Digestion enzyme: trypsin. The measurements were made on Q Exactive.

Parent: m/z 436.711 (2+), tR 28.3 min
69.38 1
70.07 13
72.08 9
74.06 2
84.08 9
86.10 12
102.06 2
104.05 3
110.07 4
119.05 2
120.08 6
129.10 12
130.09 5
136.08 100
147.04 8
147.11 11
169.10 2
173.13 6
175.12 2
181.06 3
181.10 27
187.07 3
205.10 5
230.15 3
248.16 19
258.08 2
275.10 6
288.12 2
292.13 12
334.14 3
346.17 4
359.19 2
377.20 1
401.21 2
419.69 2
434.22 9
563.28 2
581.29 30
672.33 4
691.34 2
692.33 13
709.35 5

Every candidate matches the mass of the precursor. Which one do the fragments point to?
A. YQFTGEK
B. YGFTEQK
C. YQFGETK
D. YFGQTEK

Answer: C, YQFGETK.

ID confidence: secure, 99%
Peak labels: {"y(1)": 147.11, "y(2)": 248.16, "y(3)": 377.20, "y(4)": 434.22, "y(5)": 581.29, "y(6)": 709.35, "b(2)": 292.13, "y(1)-H2O": 129.10, "y(1)-NH3": 130.09, "y(2)-H2O": 230.15, "y(3)-H2O": 359.19, "y(5)-H2O": 563.28, "y(6)-H2O": 691.34, "y(6)-NH3": 692.33, "y(6)-H2O++": 346.17, "b(2)-NH3": 275.10, "int GE": 187.07, "int FG": 205.10, "int GET": 288.12, "int FGE": 334.14, "imm(T)": 74.06, "imm(K-NH3)": 84.08, "imm(E)": 102.06, "imm(F)": 120.08, "imm(Y)": 136.08}